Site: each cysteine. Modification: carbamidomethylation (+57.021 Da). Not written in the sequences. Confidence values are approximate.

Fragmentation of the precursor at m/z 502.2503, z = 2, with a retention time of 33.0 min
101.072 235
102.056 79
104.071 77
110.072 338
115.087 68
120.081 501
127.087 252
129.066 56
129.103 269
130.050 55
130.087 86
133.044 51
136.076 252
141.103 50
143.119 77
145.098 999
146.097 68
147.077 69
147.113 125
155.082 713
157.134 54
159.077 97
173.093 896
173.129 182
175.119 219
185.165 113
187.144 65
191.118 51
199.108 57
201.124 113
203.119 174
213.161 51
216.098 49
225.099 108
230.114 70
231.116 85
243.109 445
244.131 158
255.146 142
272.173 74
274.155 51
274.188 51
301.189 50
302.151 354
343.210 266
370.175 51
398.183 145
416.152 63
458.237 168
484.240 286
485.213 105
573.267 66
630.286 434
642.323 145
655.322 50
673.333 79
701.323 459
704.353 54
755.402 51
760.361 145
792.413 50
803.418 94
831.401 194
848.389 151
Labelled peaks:
110.072: imm(H)
136.076: imm(Y)
145.098: a2
155.082: b2-H2O
159.077: internal-AS
173.093: b2
216.098: internal-ASG
225.099: y2-H2O
230.114: internal-AAS
243.109: y2
244.131: b3
370.175: b5-H2O
398.183: internal-PYH
485.213: y4-H2O
655.322: y6-H2O
673.333: y6
760.361: y7
831.401: y8
Best match: TAASGIPYHS
Match probability: 70%

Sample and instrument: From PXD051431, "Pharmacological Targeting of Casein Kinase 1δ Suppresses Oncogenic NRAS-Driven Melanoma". The analysed material came from Homo sapiens. The study asks how oncogenic NRAS Q61 mutants are stabilised in melanoma and identifies CK1δ and the deubiquitinase USP46 as regulators. Tandem affinity purification coupled to mass spectrometry was used to find interactors of FLAG-S-tagged NRAS Q61R and USP46, compared with an empty vector control, in melanoma cells. Sample conditions: strain: SK-MEL-103; material: cells; treatment: bait: empty vector (FLAG-S); extract: tandem affinity purification (anti-FLAG then S-protein). For digestion, trypsin was used. MS2 spectra: HCD, acquired on Q Exactive.